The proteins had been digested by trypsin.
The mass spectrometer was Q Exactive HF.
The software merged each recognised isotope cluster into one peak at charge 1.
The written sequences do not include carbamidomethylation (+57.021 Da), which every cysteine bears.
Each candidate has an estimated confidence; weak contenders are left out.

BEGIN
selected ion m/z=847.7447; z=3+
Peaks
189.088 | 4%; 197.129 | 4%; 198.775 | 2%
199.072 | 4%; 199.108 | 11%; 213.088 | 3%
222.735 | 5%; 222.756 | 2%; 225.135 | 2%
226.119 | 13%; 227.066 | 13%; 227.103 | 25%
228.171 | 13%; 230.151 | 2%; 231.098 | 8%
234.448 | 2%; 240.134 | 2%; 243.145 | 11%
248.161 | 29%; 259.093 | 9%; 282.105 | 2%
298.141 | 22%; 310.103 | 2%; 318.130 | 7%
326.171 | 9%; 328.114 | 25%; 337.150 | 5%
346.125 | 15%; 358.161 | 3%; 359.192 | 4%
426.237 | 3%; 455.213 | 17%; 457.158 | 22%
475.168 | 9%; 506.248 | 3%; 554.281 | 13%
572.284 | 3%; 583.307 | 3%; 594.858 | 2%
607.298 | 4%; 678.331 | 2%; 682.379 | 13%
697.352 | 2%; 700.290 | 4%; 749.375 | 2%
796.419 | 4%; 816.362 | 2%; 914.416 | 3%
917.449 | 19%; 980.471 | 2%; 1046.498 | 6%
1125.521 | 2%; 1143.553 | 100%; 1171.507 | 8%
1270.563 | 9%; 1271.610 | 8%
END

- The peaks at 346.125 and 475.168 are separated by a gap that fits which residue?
  Measured gap 129.043 versus residue mass 129.043: a match to glutamate (E).

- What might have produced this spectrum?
  (+42.01)-SDTENKPVEEVKPEAPAATEETK
Estimated probability: 0.99
Next best: -

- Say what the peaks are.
  1143.55 y11
248.16 y2
227.10 int PE
328.11 b3-H2O
298.14 int PEA
457.16 b4-H2O
917.45 y9
455.21 int PVEE
346.13 b3
554.28 int PVEEV
682.38 int PVEEVK
228.17 int VK
227.07 b2-H2O
243.15 int NK
199.11 int PE-CO
326.17 int PVE
1270.56 b11
475.17 b4
259.09 int EE
231.10 int TE
1171.51 b10
318.13 a3
1046.50 y10
197.13 int PV
359.19 y3-H2O
607.30 y5
700.29 b6-NH3
213.09 int TE-H2O
506.25 y4
358.16 int VEE
426.24 int KPEA
572.28 y11++
230.15 y2-H2O
678.33 y6
749.38 y7
1125.52 y11-H2O
240.13 int APA

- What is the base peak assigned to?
  m/z 1143.553 corresponds to y11, i.e. the last 11 residues (PEAPAATEETK), charge 1+.

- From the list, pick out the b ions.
  b3, b4, b10 and b11.

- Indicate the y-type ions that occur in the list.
  y2, y4, y5, y6, y7, y9, y10 and y11.